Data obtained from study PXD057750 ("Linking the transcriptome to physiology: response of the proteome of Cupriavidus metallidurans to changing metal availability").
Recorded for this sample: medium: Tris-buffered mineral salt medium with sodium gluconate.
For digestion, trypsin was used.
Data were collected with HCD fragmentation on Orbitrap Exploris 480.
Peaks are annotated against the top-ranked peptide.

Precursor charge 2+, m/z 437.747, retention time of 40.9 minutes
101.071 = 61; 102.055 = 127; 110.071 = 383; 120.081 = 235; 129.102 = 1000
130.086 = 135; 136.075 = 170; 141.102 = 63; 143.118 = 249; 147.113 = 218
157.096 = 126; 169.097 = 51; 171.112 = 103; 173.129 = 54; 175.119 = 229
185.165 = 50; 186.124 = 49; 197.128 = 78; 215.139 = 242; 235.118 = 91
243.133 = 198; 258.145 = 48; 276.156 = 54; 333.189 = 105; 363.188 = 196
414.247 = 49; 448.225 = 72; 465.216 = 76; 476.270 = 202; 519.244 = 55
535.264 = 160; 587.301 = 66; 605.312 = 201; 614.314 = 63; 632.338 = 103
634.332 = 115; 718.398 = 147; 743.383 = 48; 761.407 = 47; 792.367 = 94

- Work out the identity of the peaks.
  147.113 y1+
276.156 y2+
363.188 y3+
476.270 y4+
605.312 y5+
718.398 y6+
157.096 b2+
130.086 y1-NH3+
258.145 y2-H2O+
587.301 y5-H2O+
129.102 a2+
215.139 internal IE-CO
243.133 internal IE
102.055 immonium E

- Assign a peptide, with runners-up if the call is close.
  GVIEISEK - confident

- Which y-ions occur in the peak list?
  y1, y2, y3, y4, y5 and y6.

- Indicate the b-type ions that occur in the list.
  b2.

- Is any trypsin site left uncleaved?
  Zero missed sites.